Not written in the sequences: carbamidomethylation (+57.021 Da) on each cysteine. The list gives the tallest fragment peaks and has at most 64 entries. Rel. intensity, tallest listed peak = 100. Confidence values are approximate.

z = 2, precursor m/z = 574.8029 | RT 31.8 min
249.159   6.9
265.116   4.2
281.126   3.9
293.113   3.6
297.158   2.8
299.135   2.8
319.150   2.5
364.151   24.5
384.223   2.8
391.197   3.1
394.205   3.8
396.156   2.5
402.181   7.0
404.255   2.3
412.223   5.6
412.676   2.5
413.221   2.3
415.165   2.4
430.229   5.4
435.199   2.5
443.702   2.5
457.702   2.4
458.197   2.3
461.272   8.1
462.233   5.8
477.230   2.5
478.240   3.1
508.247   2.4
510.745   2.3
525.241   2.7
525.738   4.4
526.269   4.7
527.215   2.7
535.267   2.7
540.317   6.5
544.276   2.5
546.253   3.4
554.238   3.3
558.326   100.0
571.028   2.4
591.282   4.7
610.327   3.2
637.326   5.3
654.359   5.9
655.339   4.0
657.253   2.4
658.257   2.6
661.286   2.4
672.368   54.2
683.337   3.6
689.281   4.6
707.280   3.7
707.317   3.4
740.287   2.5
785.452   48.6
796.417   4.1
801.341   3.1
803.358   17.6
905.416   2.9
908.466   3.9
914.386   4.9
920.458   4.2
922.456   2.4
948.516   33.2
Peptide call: AEYLNPGGSIK
Confidence: firm
Modifications: none | Chemical formula: C51H81N13O17 | Mass error: +3.4 ppm | Residues the ladder does not order: A1-E2, G8-K11
Annotated peaks:
249.159   6.9 n/a
265.116   4.2 EY-CO internal
281.126   3.9 n/a
293.113   3.6 EY internal
297.158   2.8 n/a
299.135   2.8 PGGS internal
319.150   2.5 n/a
364.151   24.5 b3
384.223   2.8 y8-H2O²⁺
391.197   3.1 YLN internal
394.205   3.8 n/a
396.156   2.5 n/a
402.181   7.0 n/a
404.255   2.3 y4
412.223   5.6 PGGSI internal
412.676   2.5 n/a
413.221   2.3 n/a
415.165   2.4 n/a
430.229   5.4 n/a
435.199   2.5 n/a
443.702   2.5 n/a
457.702   2.4 n/a
458.197   2.3 n/a
461.272   8.1 y5
462.233   5.8 n/a
477.230   2.5 b4
478.240   3.1 n/a
508.247   2.4 n/a
510.745   2.3 n/a
525.241   2.7 n/a
525.738   4.4 n/a
526.269   4.7 n/a
527.215   2.7 n/a
535.267   2.7 n/a
540.317   6.5 y6-H2O
544.276   2.5 n/a
546.253   3.4 n/a
554.238   3.3 n/a
558.326   100.0 y6
571.028   2.4 n/a
591.282   4.7 b5
610.327   3.2 n/a
637.326   5.3 n/a
654.359   5.9 y7-H2O
655.339   4.0 y7-NH3
657.253   2.4 n/a
658.257   2.6 n/a
661.286   2.4 n/a
672.368   54.2 y7
683.337   3.6 n/a
689.281   4.6 n/a
707.280   3.7 n/a
707.317   3.4 n/a
740.287   2.5 n/a
785.452   48.6 y8
796.417   4.1 n/a
801.341   3.1 n/a
803.358   17.6 n/a
905.416   2.9 n/a
908.466   3.9 n/a
914.386   4.9 n/a
920.458   4.2 n/a
922.456   2.4 n/a
948.516   33.2 y9

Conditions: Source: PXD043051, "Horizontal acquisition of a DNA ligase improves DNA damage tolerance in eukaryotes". Origin (species): Adineta vaga. Conditions of this sample: material: whole animal soluble protein extract. The digestion used trypsin. The instrument in this experiment was timsTOF Pro.